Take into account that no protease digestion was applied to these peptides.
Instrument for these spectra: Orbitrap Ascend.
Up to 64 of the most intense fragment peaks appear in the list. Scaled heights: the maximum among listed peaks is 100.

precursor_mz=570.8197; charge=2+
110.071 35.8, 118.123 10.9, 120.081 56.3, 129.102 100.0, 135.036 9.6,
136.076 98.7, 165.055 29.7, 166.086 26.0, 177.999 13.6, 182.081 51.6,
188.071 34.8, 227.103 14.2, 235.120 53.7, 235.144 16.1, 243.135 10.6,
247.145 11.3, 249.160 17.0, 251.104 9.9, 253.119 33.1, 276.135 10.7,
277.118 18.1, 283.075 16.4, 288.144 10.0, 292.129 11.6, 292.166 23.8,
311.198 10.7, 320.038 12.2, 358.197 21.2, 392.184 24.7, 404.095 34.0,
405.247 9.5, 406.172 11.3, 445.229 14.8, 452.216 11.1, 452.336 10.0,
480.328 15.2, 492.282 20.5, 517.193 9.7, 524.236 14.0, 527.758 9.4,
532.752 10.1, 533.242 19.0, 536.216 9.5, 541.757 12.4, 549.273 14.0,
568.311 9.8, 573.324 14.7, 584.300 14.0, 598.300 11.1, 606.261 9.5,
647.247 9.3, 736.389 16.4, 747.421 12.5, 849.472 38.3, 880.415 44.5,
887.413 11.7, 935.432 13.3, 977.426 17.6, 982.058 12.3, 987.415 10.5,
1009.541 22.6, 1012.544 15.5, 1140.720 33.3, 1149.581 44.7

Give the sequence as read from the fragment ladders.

The 2+ precursor at m/z 570.8197 corresponds to a neutral mass of 1139.625 Da.

Here is the y series, read from the C-terminus and starting from water plus a proton (19.018):
y 358.197: +339.179 = a gap that this step does not resolve
y 445.229: +87.032 = S
y 573.324: +128.095 = K
y 736.389: +163.065 = Y
y 849.472: +113.083 = L/I
y 1012.544: +163.072 = Y
How far from the last y ion to MH+? 128.09 = K

Starting from a proton (1.007), the b series reads from the N-terminus:
b2 292.166: +291.159 = possibly K + Y (order not shown)
b3 405.247: +113.081 = L/I
b4 568.311: +163.064 = Y
b 1009.541: +441.230 = a gap that this step does not resolve
Mass difference, last b ion to MH+ minus H2O: 113.08 = L/I

Across the two ladders, b 1009.541 to the complement of y 358.197: 226.10 = possibly E + P (order not shown)

These steps get as far as KYLYKS[gap 226.10]L, leaving the gaps open. L is written for L/I.

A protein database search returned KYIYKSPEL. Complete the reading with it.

PE weighs 226.095, for the gap of 226.10.
Total: 1139.623 Da calculated, 1139.625 Da from the precursor.

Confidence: 0.99
Peak labels:
* 136.076 = imm Y
* 243.135 = y2-H2O
* 292.166 = b2
* 358.197 = y3
* 405.247 = b3
* 445.229 = y4
* 492.282 = int(IYKS)
* 568.311 = b4
* 573.324 = y5
* 736.389 = y6
* 849.472 = y7
* 1009.541 = b8
* 1012.544 = y8